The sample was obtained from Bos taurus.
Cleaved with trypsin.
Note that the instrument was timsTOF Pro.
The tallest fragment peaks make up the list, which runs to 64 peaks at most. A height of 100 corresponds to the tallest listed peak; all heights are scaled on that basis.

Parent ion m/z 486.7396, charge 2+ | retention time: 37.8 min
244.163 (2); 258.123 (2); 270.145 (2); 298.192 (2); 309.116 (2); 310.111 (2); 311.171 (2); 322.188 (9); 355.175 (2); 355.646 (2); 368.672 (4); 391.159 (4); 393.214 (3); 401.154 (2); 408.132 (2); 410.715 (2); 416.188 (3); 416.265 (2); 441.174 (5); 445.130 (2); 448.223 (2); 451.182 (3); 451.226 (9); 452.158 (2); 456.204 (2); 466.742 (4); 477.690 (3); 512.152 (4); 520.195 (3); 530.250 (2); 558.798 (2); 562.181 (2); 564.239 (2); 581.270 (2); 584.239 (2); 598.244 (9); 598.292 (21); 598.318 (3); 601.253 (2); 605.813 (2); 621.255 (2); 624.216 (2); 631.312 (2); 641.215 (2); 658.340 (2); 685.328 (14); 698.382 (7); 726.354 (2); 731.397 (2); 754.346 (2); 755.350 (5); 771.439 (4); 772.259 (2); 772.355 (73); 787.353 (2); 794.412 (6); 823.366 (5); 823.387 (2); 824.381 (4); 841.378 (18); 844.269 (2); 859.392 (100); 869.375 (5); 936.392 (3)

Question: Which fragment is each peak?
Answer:
322.188 y2 +FR
451.226 y3 +E
598.292 y4 +F
685.328 y5 +S
772.355 y6 +S
859.392 y7 +S
581.270 y4-NH3
754.346 y6-H2O
841.378 y7-H2O
270.145 b3-H2O
451.182 SSFE internal

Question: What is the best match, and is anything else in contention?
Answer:
* ISSSFEFR (prob. 0.99)

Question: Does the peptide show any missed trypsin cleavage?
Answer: Count: 0.

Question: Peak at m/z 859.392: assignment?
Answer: The annotation at m/z 859.392 is y7, which stands for the last 7 residues (SSSFEFR), charge 1+.

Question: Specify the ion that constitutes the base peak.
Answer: You are looking at y7 at m/z 859.392, which corresponds to the last 7 residues (SSSFEFR), charge 1+.

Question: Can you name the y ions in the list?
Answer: y2, y3, y4, y5, y6 and y7.